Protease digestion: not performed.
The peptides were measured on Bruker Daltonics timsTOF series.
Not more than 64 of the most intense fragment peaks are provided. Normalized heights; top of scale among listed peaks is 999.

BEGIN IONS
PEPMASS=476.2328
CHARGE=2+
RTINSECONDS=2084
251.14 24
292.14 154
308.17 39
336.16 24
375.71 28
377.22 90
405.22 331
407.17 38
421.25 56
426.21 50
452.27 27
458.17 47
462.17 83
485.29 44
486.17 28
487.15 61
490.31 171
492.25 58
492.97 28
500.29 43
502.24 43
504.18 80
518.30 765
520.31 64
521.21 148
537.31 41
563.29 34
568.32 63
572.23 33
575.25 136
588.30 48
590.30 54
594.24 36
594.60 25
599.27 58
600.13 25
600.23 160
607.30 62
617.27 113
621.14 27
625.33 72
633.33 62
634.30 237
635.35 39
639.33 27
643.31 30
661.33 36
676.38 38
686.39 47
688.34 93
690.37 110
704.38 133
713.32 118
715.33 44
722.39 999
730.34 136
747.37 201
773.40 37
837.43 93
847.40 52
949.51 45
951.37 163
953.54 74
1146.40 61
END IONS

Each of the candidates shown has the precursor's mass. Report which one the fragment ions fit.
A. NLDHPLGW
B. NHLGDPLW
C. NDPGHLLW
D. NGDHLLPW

C
b and y ions that find a matching peak: 3 for A, 3 for B, 7 for C and 2 for D.

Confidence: confident, 99%
Assignments: [(292.14, "int. PGH"), (308.17, "int. GHL"), (405.22, "int. PGHL"), (421.25, "int. GHLL"), (504.18, "b5-NH3"), (518.30, "int. PGHLL"), (521.21, "b5"), (568.32, "y4"), (617.27, "b6-NH3"), (625.33, "y5"), (634.30, "b6"), (722.39, "y6"), (730.34, "b7-NH3"), (747.37, "b7"), (837.43, "y7")]